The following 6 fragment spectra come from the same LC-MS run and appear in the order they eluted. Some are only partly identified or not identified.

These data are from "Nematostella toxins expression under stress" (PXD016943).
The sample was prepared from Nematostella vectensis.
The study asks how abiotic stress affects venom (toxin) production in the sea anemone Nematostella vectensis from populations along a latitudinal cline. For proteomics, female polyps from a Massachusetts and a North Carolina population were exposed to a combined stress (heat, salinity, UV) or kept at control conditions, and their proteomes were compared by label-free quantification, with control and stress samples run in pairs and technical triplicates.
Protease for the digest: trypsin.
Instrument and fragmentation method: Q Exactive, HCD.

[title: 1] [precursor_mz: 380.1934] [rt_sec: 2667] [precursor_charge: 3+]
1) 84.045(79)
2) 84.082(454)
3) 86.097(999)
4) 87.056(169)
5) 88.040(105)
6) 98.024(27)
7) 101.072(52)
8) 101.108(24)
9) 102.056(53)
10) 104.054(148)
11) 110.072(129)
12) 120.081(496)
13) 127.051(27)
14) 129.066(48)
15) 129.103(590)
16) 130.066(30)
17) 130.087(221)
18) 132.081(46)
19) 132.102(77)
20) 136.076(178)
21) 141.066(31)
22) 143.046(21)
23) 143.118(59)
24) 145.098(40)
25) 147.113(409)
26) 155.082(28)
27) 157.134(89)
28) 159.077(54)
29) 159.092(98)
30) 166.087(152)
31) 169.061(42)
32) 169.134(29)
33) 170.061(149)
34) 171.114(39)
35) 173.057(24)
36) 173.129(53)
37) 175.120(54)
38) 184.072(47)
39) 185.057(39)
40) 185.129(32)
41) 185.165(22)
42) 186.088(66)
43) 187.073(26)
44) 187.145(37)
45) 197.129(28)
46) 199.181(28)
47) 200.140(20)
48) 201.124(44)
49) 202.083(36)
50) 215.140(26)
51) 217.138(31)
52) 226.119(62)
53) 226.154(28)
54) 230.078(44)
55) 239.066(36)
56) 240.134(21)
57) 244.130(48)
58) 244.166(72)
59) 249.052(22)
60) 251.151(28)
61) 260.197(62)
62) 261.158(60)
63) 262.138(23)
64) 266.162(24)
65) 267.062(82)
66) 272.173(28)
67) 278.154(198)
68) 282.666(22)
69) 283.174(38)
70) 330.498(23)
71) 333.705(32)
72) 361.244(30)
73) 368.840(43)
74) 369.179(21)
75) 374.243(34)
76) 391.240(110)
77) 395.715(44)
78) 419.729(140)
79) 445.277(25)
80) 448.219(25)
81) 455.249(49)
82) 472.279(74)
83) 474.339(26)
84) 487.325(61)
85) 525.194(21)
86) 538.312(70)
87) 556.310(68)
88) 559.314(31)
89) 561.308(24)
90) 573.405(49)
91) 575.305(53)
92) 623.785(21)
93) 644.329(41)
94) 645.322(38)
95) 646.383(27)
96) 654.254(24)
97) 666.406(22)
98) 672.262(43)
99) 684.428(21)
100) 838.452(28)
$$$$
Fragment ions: -
Putative peptide: not identified
Precursor neutral mass: 1137.558 Da

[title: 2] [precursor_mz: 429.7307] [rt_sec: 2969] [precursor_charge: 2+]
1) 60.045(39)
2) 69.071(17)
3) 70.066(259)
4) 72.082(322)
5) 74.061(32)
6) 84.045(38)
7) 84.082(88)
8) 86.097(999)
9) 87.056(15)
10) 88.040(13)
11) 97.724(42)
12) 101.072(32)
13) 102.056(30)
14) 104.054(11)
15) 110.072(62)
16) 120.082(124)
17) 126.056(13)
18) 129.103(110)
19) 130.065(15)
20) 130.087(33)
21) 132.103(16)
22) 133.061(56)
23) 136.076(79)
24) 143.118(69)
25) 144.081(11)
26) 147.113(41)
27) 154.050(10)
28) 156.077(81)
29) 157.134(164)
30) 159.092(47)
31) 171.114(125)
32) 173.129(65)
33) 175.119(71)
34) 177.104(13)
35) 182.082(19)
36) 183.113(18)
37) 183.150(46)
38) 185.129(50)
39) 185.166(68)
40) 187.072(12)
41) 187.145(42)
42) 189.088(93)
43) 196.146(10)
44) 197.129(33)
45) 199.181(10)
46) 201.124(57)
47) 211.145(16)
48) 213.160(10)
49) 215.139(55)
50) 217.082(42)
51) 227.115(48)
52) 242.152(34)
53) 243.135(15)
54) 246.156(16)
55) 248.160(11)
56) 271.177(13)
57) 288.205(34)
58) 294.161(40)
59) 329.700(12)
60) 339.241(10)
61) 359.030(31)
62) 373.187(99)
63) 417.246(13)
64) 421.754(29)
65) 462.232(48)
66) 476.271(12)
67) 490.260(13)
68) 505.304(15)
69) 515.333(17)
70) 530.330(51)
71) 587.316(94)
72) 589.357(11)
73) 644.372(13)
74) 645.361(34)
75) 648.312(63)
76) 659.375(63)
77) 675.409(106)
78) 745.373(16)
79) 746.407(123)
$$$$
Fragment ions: {"175.119": "y(1) +R", "246.156": "y(2) +A", "462.232": "y(4) +SE", "648.312": "y(5) +W", "745.373": "y(6) +P", "373.187": "y(6)^2+", "211.145": "b(2) +LP", "183.150": "a(2)", "60.045": "S immonium", "70.066": "P immonium", "84.045": "E-18 immonium", "86.097": "L/I immonium", "102.056": "E immonium", "159.092": "W immonium"}
Putative peptide: LPWSEAR
P(correct): 55%
Close rivals: something unlisted, 45%
Precursor neutral mass: 857.447 Da

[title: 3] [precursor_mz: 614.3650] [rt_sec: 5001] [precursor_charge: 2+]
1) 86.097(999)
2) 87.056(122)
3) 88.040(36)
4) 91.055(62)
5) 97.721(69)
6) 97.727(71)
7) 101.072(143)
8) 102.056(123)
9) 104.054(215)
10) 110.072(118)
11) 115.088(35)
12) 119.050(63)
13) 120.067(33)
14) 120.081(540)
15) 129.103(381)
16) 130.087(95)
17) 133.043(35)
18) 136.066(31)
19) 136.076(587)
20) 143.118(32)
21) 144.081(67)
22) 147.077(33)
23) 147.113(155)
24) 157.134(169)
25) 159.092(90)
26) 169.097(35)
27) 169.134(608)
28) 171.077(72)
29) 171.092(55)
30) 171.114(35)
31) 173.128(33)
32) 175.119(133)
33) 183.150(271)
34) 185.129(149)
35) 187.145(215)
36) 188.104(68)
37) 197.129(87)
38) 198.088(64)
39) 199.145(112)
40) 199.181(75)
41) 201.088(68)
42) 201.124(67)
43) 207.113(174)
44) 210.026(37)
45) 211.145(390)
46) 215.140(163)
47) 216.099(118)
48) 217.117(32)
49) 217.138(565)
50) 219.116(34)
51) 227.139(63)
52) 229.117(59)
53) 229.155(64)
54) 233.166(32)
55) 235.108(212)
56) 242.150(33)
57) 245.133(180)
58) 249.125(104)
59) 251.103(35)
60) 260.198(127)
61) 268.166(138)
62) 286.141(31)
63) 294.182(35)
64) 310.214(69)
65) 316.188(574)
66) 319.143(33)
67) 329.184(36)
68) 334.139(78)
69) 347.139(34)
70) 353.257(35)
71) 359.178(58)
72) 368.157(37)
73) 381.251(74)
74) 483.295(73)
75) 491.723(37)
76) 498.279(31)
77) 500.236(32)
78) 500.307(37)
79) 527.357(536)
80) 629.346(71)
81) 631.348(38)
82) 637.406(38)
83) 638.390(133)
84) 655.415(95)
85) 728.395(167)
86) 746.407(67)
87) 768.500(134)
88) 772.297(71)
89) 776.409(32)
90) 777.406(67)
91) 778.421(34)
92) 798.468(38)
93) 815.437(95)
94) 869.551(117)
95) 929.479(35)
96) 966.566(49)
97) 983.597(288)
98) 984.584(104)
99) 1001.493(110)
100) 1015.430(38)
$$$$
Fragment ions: {"147.113": "y(1) +K", "260.198": "y(2) +I", "527.357": "y(5) +PLG", "655.415": "y(6) +Q", "869.551": "y(8) +IT", "983.597": "y(9) +N", "245.133": "b(2) +MI", "359.178": "b(3) +N", "129.103": "y(1)-18", "130.087": "y(1)-17", "638.390": "y(6)-17", "966.566": "y(9)-17", "483.295": "y(9)-18^2+", "217.138": "a(2)", "268.166": "internal PLG", "329.184": "internal NIT", "381.251": "internal PLGI", "86.097": "L/I immonium", "87.056": "N immonium", "101.072": "Q immonium", "104.054": "M immonium"}
Putative peptide: MINITQPLGIK
P(correct): 40%
Close rivals: something unlisted, 60%
Precursor neutral mass: 1226.715 Da

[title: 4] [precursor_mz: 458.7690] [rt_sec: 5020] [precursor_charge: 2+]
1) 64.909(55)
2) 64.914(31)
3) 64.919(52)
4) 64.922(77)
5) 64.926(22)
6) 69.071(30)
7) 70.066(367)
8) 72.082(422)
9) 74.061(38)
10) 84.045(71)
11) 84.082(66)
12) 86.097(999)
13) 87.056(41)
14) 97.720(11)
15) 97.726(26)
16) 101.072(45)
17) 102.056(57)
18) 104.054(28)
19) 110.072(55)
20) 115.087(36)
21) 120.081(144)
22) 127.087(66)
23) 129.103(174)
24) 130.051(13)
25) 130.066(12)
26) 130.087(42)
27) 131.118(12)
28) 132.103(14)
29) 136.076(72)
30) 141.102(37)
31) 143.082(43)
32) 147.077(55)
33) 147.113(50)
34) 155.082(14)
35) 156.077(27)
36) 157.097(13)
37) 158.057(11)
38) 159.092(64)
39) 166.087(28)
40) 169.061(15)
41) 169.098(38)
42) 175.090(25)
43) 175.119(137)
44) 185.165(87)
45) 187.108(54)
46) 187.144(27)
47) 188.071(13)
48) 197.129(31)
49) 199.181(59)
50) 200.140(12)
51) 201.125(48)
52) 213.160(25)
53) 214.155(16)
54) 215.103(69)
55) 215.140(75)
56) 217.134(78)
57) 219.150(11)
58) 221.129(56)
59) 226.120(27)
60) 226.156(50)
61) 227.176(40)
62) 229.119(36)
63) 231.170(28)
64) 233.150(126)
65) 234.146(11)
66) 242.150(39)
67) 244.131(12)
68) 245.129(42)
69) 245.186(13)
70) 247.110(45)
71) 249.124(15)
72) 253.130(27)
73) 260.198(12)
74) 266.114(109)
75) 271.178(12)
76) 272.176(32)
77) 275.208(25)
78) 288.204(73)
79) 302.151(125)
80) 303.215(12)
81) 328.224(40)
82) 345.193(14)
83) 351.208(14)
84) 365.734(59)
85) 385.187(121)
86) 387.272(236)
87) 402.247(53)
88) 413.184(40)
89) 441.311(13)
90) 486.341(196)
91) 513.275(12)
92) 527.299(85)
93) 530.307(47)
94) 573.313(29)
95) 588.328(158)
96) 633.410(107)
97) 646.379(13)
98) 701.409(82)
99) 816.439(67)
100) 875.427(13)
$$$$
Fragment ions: -
Putative peptide: no reliable match
Precursor neutral mass: 915.523 Da

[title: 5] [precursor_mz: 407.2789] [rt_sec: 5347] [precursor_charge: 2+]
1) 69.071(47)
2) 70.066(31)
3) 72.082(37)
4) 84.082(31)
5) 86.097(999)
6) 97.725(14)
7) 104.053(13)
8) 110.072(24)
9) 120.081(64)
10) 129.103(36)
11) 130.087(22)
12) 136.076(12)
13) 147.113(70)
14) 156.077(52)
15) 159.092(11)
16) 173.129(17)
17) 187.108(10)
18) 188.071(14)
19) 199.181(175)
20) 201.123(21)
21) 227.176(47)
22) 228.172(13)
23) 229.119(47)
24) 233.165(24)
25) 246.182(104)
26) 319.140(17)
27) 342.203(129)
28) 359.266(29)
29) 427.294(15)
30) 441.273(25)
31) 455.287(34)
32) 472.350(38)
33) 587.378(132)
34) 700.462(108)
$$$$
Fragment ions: {"147.113": "y(1) +K", "472.350": "y(4) +VLI", "587.378": "y(5) +D", "700.462": "y(6) +I", "227.176": "b(2) +LI", "342.203": "b(3) +D", "441.273": "b(4) +V", "129.103": "y(1)-18", "130.087": "y(1)-17", "199.181": "a(2)", "201.123": "internal ID-28", "229.119": "internal ID", "72.082": "V immonium", "84.082": "K-17 immonium", "86.097": "L/I immonium"}
Putative peptide: LIDVLIK
P(correct): 40%
Close rivals: LLDVILK, 40%; something unlisted, 20%
The I/L forms fit the peaks equally well.
Precursor neutral mass: 812.543 Da

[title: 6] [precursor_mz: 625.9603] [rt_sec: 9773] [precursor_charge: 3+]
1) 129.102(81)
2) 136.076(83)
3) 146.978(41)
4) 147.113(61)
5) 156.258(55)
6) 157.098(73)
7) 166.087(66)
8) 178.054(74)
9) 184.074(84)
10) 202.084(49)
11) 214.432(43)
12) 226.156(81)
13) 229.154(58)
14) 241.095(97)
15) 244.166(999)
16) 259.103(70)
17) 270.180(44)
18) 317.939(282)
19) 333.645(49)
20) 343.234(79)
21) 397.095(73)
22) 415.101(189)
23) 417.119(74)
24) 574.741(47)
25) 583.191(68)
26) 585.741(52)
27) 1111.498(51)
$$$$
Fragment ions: -
Putative peptide: unassigned
Precursor neutral mass: 1874.859 Da